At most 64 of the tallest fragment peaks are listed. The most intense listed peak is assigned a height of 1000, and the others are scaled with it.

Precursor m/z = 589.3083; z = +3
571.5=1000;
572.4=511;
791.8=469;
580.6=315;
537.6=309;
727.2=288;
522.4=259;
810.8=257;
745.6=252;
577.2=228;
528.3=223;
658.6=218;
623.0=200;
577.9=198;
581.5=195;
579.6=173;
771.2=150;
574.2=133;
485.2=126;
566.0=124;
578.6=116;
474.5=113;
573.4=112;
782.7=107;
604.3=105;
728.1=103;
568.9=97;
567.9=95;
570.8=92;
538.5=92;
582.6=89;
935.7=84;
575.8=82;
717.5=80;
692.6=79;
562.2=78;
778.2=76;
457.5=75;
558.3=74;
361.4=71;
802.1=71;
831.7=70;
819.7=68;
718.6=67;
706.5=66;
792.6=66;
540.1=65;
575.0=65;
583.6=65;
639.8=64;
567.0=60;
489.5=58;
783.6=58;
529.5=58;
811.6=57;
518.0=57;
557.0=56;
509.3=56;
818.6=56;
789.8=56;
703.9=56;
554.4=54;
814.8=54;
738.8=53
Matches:
- ALEHAGLGGENLDKVDK 99%
Monoisotopic mass: 1764.9006 Da | Share of listed intensity explained: 32% | Bonds covered: 11 of 16 | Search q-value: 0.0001 | Observed mass: 1764.903 Da
Fragment ions: 485.2 y(14)(3+), 509.3 y(9)(2+), 522.4 b(5), 528.3 y(15)(3+), 537.6 y(10)(2+), 566.0 y(16)(3+), 604.3 y(5), 623.0 y(12)(2+), 658.6 y(13)(2+), 692.6 b(7), 717.5 y(6), 727.2 y(14)(2+), 791.8 y(15)(2+), 810.8 b(16)(2+), 935.7 b(10)

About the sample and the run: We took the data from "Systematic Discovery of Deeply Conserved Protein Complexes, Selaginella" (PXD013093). The sample analysed here came from Selaginella moellendorffii. Recorded for this sample: run type: fraction series; material: green tissue; extract: native protein extract, size exclusion chromatography; fraction: SEC fraction 26. Enzymatic digestion was performed using trypsin. Spectra from Orbitrap Fusion Lumos. Expect fragment mass errors of up to 0.5 m/z.